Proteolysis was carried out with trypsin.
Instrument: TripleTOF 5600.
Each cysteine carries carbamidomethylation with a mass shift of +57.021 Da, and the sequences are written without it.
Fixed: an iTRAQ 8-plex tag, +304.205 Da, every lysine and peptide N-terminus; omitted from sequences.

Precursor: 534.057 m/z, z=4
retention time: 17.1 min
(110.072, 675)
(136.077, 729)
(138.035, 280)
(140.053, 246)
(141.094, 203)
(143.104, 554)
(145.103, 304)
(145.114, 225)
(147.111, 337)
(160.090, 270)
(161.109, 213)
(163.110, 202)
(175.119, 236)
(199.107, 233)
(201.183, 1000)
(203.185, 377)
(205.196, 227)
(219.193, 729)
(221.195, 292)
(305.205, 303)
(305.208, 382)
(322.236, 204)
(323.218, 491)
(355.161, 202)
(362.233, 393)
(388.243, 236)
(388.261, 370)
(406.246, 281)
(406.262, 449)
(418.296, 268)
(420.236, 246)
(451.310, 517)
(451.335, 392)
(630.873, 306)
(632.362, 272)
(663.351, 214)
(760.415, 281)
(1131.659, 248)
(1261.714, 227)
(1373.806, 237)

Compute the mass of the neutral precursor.
2132.199 Da, the result of (m/z minus 1.00728) times 4.

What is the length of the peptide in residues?
Length: 13 residues.

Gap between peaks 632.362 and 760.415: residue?
Observed difference: 128.053. Matching residue: glutamine (Q). Residue mass: 128.059.

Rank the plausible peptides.
* TPEQIEADIQRPK, high, 99%

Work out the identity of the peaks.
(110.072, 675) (unknown)
(136.077, 729) (unknown)
(138.035, 280) (unknown)
(140.053, 246) (unknown)
(141.094, 203) (unknown)
(143.104, 554) (unknown)
(145.103, 304) (unknown)
(145.114, 225) (unknown)
(147.111, 337) (unknown)
(160.090, 270) (unknown)
(161.109, 213) (unknown)
(163.110, 202) (unknown)
(175.119, 236) (unknown)
(199.107, 233) (unknown)
(201.183, 1000) (unknown)
(203.185, 377) (unknown)
(205.196, 227) (unknown)
(219.193, 729) (unknown)
(221.195, 292) (unknown)
(305.205, 303) (unknown)
(305.208, 382) (unknown)
(322.236, 204) (unknown)
(323.218, 491) (unknown)
(355.161, 202) (unknown)
(362.233, 393) (unknown)
(388.243, 236) (unknown)
(388.261, 370) (unknown)
(406.246, 281) (unknown)
(406.262, 449) (b1+)
(418.296, 268) (unknown)
(420.236, 246) (unknown)
(451.310, 517) (y1+)
(451.335, 392) (unknown)
(630.873, 306) (y8++)
(632.362, 272) (b3+)
(663.351, 214) (unknown)
(760.415, 281) (b4+)
(1131.659, 248) (y7+)
(1261.714, 227) (unknown)
(1373.806, 237) (y9+)

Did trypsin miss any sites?
Zero missed sites.

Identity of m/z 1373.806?
At m/z 1373.806 the ion is y9+, which denotes the last 9 residues (IEADIQRPK), charge 1+.